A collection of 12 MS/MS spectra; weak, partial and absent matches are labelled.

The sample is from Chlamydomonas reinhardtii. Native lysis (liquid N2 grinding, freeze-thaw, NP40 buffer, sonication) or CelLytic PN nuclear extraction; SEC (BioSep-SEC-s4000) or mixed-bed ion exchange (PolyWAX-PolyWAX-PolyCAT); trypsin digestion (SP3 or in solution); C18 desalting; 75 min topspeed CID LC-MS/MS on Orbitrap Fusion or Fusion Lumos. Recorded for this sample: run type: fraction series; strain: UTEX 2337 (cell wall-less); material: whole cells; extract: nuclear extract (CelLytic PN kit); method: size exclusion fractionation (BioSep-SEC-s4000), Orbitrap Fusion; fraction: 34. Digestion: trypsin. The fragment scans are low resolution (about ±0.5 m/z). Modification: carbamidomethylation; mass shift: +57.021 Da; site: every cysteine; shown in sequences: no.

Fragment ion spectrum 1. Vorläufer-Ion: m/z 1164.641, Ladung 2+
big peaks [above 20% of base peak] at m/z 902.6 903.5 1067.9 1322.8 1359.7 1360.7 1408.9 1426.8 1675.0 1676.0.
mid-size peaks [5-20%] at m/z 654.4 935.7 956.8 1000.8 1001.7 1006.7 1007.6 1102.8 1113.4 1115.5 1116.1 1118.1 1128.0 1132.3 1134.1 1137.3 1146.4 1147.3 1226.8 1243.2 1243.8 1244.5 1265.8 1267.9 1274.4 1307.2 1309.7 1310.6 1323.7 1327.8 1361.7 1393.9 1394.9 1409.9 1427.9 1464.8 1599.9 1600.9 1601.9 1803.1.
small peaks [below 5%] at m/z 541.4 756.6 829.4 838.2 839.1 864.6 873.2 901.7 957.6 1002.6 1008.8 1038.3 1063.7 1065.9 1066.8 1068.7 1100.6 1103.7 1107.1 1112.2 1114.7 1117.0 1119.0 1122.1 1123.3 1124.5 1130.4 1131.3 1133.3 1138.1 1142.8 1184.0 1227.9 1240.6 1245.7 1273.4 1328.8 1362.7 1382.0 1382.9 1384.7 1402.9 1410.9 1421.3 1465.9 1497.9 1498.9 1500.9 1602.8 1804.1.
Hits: {"VVIDVGAPLAAGYTVPGQFVQVK": "99%"}
Ions assigned:
b7	654.4
b9	864.6
y8	902.6
y8 iso1	903.5
b10	935.7
y9	1001.7
y9 iso1	1002.6
b11	1006.7
b12	1063.7
y10	1102.8
y10 iso1	1103.7
y22 2+	1115.5
b13	1226.8
b13 iso1	1227.9
y11	1265.8
y12	1322.8
y12 iso1	1323.7
b14	1327.8
b14 iso1	1328.8
y13	1393.9
y13 iso1	1394.9
b15-H2O	1408.9
b15-H2O iso1	1409.9
b15	1426.8
b15 iso1	1427.9
y14	1464.8
y14 iso1	1465.9
y16	1675.0
y16 iso1	1676.0
y18	1803.1
y18 iso1	1804.1

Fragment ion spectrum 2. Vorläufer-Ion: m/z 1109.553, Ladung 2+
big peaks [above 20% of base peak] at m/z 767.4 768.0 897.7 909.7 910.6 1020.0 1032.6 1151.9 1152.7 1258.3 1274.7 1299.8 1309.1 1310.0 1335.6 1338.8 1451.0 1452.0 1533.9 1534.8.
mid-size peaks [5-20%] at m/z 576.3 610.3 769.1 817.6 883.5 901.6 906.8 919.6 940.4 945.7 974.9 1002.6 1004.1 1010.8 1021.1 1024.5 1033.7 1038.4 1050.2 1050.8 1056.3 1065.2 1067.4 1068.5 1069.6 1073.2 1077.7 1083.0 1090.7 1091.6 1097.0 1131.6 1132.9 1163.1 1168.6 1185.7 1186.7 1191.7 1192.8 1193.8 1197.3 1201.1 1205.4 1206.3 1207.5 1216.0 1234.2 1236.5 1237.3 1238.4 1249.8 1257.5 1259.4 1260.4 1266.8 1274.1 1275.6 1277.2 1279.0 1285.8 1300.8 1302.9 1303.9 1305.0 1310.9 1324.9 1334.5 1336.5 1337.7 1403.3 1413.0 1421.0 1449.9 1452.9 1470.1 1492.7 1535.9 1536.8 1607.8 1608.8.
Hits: {"TLSIDEM(+15.99)LPAVSQGAIGIACR": "90%"}
Ions assigned:
y5	576.3
y8	817.6
b8-H2O	901.6
b8	919.6
y9	945.7
y19 2+	1002.6
y10	1032.6
y10 iso1	1033.7
b10-H2O	1069.6
y11	1131.6
b11-H2O	1168.6
b11	1186.7
y13	1299.8
y13 iso1	1300.8

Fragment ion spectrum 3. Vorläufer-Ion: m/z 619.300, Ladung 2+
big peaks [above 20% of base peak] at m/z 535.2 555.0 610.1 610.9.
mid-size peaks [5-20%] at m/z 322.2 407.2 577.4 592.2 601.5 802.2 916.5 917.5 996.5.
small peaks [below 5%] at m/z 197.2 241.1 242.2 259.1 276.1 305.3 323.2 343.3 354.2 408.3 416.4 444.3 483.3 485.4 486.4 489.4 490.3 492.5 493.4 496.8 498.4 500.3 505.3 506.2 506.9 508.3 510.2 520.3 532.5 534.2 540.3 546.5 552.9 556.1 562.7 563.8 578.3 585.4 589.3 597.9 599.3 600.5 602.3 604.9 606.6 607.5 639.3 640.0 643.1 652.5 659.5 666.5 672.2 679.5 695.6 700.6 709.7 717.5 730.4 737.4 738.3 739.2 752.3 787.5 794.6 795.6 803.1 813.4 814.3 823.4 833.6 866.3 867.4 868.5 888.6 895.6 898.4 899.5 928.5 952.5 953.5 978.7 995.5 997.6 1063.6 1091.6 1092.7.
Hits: {"EREAIMGEFR": "98%"}
Ions assigned:
y2	322.2
y4	508.3
y9 2+	555.0
b5	599.3
prec-H2O 2+	610.1
y5	639.3
b6	730.4
y6	752.3
b7	787.5
y7	823.4
b8-H2O	898.4
b8-H2O iso1	899.5
b8	916.5
b8 iso1	917.5
y8	952.5
y8 iso1	953.5
b9	1063.6
y9-NH3	1091.6
y9-NH3 iso1	1092.7

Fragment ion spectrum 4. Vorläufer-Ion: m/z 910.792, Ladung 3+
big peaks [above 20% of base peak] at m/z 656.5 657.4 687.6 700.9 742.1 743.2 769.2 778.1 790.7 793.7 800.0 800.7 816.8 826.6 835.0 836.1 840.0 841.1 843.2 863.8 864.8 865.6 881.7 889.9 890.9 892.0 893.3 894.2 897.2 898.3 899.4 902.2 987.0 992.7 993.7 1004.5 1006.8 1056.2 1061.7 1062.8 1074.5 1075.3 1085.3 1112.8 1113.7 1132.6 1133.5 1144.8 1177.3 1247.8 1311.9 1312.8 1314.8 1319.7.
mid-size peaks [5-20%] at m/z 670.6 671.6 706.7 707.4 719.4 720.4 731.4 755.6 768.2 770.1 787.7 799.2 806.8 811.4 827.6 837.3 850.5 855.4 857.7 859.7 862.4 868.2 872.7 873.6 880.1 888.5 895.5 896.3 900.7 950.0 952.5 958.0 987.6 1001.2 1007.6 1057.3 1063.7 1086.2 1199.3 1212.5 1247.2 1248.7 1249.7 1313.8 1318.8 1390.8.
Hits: not identified

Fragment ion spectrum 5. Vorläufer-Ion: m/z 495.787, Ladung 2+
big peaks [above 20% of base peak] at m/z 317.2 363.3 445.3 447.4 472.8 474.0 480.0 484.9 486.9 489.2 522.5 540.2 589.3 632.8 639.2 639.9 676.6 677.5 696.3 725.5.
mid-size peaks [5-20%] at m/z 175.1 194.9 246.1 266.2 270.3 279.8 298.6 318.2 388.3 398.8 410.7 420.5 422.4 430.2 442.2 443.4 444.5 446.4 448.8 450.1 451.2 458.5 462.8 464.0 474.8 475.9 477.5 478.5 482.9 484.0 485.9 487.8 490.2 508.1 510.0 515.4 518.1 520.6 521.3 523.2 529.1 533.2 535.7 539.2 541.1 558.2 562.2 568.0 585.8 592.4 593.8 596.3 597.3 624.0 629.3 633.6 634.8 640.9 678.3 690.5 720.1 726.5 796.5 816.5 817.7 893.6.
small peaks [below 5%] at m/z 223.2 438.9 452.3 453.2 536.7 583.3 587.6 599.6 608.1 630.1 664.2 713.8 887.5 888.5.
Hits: unidentified

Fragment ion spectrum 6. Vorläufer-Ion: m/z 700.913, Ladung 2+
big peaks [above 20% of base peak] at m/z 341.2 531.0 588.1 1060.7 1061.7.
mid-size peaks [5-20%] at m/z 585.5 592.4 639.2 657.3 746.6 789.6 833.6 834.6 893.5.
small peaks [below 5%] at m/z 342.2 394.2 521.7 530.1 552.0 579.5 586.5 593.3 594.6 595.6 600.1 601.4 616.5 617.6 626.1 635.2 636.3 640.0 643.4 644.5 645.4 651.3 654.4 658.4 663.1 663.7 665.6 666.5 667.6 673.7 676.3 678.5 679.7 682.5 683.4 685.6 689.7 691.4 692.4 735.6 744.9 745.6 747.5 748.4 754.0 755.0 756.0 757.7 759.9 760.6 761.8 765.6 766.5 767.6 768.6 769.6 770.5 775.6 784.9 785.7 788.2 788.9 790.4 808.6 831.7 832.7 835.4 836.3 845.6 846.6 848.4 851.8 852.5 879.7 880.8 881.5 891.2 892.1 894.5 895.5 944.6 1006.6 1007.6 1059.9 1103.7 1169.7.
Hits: no reliable match

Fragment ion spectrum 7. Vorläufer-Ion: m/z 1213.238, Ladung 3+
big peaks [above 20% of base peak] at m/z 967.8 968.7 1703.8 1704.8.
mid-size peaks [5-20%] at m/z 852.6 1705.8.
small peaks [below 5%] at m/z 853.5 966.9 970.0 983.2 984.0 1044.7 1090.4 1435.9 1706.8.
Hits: unassigned

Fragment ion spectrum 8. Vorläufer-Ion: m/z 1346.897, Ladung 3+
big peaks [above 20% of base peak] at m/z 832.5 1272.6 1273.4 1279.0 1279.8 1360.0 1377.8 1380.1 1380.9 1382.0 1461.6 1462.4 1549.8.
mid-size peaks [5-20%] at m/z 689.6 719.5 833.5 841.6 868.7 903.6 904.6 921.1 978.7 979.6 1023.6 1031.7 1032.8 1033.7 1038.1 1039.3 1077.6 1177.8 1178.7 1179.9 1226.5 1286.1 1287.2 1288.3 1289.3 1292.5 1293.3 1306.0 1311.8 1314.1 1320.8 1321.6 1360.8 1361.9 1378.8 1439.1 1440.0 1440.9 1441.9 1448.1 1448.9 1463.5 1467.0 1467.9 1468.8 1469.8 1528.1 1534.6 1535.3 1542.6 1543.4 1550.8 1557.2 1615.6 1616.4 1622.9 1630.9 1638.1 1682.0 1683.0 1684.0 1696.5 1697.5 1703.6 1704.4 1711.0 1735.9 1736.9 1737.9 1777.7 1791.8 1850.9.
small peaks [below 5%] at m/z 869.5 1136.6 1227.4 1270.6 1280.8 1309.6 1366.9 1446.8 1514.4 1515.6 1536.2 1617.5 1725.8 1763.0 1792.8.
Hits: no confident match

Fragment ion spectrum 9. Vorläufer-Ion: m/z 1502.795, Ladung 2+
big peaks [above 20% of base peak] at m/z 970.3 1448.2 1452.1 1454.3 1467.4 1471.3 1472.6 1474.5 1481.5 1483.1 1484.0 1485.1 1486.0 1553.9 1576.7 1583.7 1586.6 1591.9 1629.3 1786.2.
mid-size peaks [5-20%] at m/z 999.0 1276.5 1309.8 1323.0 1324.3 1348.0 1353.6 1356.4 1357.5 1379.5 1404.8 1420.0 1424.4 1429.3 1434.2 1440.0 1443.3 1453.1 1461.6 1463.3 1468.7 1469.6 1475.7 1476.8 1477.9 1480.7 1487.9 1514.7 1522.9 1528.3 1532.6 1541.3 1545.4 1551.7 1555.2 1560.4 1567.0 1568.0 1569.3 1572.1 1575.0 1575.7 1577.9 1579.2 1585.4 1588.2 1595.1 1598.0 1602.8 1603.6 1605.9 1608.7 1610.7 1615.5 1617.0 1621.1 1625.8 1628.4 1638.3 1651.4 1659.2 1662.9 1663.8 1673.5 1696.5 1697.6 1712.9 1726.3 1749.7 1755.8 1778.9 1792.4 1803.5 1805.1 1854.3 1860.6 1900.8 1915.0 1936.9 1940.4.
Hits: not identified

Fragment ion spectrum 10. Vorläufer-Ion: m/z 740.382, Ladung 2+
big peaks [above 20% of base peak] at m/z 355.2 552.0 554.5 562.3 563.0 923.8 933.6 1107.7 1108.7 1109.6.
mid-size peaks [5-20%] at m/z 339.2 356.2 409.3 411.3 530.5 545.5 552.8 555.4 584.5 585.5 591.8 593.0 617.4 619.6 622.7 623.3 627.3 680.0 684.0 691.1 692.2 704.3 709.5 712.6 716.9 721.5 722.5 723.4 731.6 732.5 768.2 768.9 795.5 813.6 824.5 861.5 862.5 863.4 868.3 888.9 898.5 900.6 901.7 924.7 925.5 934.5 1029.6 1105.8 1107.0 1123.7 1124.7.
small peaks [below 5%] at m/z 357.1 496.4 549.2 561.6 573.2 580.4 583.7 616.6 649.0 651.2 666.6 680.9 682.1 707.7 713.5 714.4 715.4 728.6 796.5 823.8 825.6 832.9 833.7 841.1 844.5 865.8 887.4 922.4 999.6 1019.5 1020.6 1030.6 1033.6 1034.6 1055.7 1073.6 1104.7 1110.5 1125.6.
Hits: unassigned

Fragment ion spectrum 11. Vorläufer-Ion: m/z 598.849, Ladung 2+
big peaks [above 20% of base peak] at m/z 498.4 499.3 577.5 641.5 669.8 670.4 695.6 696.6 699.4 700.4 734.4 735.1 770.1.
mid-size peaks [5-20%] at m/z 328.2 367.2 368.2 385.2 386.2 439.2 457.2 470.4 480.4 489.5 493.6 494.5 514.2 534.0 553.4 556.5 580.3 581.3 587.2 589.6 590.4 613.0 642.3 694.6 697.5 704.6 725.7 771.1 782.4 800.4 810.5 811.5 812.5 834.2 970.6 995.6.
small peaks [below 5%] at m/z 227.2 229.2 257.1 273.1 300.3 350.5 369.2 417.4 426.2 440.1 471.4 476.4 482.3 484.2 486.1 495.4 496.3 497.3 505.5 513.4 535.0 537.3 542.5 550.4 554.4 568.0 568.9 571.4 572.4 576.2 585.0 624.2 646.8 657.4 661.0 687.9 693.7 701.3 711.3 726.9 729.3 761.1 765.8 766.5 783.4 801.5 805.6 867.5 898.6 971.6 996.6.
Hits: {"ILSALPPTTQR": "25%"}
Ions assigned:
b2	227.2
b4-H2O	367.2
b4	385.2
a5	470.4
b5-H2O	480.4
b5	498.4
b5 iso1	499.3
y6	699.4
y6 iso1	700.4
y9	970.6
y9 iso1	971.6

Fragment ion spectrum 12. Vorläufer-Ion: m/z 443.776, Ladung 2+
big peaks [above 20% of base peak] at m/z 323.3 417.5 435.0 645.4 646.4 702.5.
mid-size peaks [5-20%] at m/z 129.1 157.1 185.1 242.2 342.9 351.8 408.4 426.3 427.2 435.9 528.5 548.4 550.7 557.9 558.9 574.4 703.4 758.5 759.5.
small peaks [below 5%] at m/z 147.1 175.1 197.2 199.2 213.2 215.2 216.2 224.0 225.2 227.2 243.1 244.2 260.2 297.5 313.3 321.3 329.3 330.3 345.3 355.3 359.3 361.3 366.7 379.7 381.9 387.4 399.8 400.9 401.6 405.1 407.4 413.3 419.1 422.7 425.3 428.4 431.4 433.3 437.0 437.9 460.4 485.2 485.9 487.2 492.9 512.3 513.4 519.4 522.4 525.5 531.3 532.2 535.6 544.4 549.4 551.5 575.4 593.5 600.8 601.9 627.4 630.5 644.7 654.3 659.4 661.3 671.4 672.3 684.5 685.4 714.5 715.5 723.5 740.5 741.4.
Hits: {"KLPPIYR": "95%"}
Ions assigned:
y1-H2O	157.1
y1	175.1
b2	242.2
y5 2+	323.3
prec-H2O 2+	435.0
y4	548.4
y5	645.4
y5 iso1	646.4
y6	758.5
y6 iso1	759.5